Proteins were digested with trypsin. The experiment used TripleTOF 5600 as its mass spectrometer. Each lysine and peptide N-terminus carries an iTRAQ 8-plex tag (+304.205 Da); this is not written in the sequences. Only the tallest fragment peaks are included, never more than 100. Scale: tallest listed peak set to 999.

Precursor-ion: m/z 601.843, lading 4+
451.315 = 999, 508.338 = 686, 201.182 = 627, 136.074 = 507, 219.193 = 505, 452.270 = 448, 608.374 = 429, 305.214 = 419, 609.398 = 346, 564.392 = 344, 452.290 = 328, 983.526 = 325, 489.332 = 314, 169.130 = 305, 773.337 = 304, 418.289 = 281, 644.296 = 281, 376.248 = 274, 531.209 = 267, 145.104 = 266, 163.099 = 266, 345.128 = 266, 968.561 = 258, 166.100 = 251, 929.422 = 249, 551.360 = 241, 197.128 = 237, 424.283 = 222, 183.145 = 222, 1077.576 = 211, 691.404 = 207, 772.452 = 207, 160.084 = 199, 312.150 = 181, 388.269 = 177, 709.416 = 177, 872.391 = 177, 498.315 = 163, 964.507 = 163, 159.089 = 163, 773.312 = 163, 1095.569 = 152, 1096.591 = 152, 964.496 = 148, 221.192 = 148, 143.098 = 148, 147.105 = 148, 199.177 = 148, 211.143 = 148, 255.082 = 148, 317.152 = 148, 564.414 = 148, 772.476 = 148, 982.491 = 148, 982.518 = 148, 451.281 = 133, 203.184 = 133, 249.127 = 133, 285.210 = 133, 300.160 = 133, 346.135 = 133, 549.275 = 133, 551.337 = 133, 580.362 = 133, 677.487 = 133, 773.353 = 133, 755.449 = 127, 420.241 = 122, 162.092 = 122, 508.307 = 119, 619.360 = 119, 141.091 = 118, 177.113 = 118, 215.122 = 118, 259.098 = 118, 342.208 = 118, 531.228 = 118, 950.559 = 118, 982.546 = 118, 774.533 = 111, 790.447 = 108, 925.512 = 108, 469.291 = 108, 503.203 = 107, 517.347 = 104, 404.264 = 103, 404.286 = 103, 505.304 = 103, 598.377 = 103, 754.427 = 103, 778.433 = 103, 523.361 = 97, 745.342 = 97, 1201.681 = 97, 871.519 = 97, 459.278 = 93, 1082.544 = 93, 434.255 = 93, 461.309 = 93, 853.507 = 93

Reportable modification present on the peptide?
No modifications to list.

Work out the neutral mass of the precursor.
2403.343 Da [(m/z − 1.00728) × 4].

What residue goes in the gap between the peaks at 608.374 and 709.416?
Gap of 101.042 observed, consistent with residue mass 101.048 for threonine (T).

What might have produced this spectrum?
FVGTSEGIILDPVYTGK (99%)

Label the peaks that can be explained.
| m/z | ion |
|---|---|
| 136.074 | Y immonium |
| 305.214 | tag ion |
| 424.283 | a1 |
| 451.315 | y1 |
| 508.338 | y2 |
| 523.361 | a2 |
| 551.360 | b2 |
| 608.374 | b3 |
| 609.398 | y3 |
| 691.404 | b4-H2O |
| 709.416 | b4 |
| 754.427 | y4-H2O |
| 772.452 | y4 |
| 778.433 | b5-H2O |
| 853.507 | y5-H2O |
| 871.519 | y5 |
| 950.559 | y6-H2O |
| 964.507 | b7-H2O |
| 968.561 | y6 |
| 982.518 | b7 |
| 1077.576 | b8-H2O |

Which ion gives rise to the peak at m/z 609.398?
m/z 609.398 is due to y3, that is, the last 3 residues (TGK), charge 1+.